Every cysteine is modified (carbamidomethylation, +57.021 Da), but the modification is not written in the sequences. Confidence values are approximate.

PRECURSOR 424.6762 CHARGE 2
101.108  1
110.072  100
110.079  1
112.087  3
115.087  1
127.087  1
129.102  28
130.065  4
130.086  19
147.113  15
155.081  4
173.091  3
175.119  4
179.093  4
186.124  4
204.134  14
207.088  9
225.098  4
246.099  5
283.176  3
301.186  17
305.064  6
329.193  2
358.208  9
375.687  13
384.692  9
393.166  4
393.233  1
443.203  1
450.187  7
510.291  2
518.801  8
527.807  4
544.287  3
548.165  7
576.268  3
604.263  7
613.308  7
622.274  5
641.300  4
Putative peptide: HS[Phospho]WGPGK (99%)
Chemical formula: C35H50N11O12P
Intensity explained: 80%
Bonds covered: 5 of 6
Protein match: A-kinase anchor protein 13 (AKAP13, Q12802)
Protein positions: 1564-1570
Organism: Homo sapiens
Measured neutral mass: 847.338 Da
Residues whose order the peaks leave open: H1-S2
Ion assignments:
  147.113 y1
  204.134 y2
  301.186 y3
  358.208 y4
  544.287 y5
  305.064 b2
  548.165 b4
  129.102 y1-H2O
  130.086 y1-NH3
  186.124 y2-H2O
  283.176 y3-H2O
  613.308 y6-H3PO4
  207.088 b2-H3PO4
  393.166 b3-H3PO4
  450.187 b4-H3PO4
  604.263 b6-H3PO4
  375.687 p-H3PO4 2+
  127.087 int. GP-CO
  155.081 int. GP
  101.108 Imm-K
  110.072 Imm-H

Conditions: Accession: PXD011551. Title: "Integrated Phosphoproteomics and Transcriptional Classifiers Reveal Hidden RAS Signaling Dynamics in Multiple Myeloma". Sample organism: Homo sapiens. Conditions of this sample: health: multiple myeloma; strain: AMO-1; extract: phosphopeptide enrichment (Fe3+-IMAC). Digestion was done with trypsin. Recorded with HCD fragmentation (instrument: Q Exactive Plus).